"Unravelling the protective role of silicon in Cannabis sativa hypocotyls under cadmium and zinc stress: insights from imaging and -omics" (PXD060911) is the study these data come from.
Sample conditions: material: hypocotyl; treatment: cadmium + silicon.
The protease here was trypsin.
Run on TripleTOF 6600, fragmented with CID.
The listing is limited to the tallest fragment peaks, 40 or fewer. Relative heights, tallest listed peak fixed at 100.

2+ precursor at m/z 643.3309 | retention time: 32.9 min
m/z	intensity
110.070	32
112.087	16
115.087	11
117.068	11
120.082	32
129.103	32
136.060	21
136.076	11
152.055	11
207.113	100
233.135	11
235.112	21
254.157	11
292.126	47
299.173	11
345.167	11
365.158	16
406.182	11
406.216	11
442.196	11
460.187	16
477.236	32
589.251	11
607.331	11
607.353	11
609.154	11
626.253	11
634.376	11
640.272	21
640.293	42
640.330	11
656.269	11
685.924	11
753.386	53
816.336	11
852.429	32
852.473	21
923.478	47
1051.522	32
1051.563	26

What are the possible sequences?
SFGAAVIYNSEK (confidence 0.99)

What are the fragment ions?
immonium F (120.082); y1-H2O (129.103); immonium Y (136.076); a2 (207.113); b2 (235.112); b3 (292.126); int(GAAV) (299.173); y4 (477.236); y5 (640.293); y6 (753.386); y7 (852.429); b9 (923.478); y10 (1051.522)

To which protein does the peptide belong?
Uncharacterized protein (G4B88_005264, A0A7J6HB53), residues 233 to 244 (other genes whose proteins hold it: 1).